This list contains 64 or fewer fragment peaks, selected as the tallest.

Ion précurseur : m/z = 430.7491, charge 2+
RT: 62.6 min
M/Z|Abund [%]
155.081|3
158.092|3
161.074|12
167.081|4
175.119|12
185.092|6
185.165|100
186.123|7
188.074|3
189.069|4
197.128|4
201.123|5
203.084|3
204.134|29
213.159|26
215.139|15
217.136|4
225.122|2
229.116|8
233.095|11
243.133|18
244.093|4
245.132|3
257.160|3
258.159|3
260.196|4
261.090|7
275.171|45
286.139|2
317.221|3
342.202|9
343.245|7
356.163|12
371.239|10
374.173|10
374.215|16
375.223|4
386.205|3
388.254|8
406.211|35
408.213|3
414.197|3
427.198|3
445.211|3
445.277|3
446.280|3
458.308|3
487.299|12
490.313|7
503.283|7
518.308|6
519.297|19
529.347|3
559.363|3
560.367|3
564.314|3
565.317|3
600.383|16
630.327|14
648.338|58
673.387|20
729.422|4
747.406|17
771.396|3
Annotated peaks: 204.134 is y2 +GK, 275.171 is y3 +A, 406.211 is y4 +M, 519.297 is y5 +I, 648.338 is y6 +E, 747.406 is y7 +V, 213.159 is b2 +LV, 342.202 is b3 +E, 186.123 is y2-H2O, 257.160 is y3-H2O, 630.327 is y6-H2O, 185.165 is a2, 201.123 is int(VE-CO), 203.084 is int(MA), 215.139 is int(EI-CO), 217.136 is int(IM-CO), 225.122 is int(EI-H2O), 229.116 is int(VE), 243.133 is int(EI), 245.132 is int(IM), 356.163 is int(EIM-H2O), 374.173 is int(EIM), 445.211 is int(EIMA)
Candidate: LVEIMAGK
Assignment confidence: 99%
Runners-up: none close
Monoisotopic mass: 859.4837 Da
Matched intensity: 65%
Backbone bonds with an ion: 6 of 7
Neutral mass: 859.484 Da
Order not fixed by the main ion series: G7-K8

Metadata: Species listed for the study: Alteromonas macleodii and Ruegeria pomeroyi DSS-3. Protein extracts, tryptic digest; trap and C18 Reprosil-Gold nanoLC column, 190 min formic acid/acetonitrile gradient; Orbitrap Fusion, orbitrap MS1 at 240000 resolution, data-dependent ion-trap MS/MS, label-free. The sample: strain: DSS-3; material: cells; medium: acetate. Peptides were generated by digestion with trypsin. Instrument of acquisition: Orbitrap Fusion.